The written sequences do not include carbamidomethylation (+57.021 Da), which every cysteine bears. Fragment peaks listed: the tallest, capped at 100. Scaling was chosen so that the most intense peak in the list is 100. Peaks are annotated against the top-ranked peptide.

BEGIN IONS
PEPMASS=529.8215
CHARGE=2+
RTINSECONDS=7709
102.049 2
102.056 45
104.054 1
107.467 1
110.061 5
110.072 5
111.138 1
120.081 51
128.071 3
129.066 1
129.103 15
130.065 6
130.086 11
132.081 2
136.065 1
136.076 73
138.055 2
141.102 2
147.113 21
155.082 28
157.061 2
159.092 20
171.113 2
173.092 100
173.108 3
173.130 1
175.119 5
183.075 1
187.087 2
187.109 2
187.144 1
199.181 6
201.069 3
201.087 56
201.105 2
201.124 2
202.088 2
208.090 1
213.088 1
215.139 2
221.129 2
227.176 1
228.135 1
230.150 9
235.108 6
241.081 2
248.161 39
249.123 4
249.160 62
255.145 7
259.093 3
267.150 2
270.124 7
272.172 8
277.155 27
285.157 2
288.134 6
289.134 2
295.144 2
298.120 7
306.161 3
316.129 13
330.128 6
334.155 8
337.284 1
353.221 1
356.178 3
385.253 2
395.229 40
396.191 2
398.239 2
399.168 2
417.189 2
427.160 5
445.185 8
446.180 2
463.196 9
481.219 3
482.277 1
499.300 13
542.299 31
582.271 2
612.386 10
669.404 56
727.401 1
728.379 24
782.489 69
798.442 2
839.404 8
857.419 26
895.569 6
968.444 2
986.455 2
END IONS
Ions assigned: immonium Y at 136.08 | y1 at 175.12 | a2 at 249.16 | y2-NH3 at 255.15 | y2 at 272.17 | b2 at 277.16 | int. GLN at 285.16 | y3 at 385.25 | int. LGLN at 398.24 | y4-NH3 at 482.28 | y4 at 499.30 | y5 at 612.39 | y6 at 669.40 | y7 at 782.49 | y8 at 895.57
Candidate peptides:
#1 YLLGLNLPR, 0.99
PTMs: none
Formula: C50H83N13O12
Matched intensity: 33%
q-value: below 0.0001
Measured neutral mass: 1057.628 Da

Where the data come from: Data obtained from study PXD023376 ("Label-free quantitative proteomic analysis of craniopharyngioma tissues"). In terms of species, the sample is from Homo sapiens. Proteolysis: trypsin. Spectra were acquired by HCD fragmentation; the instrument was Q Exactive Plus.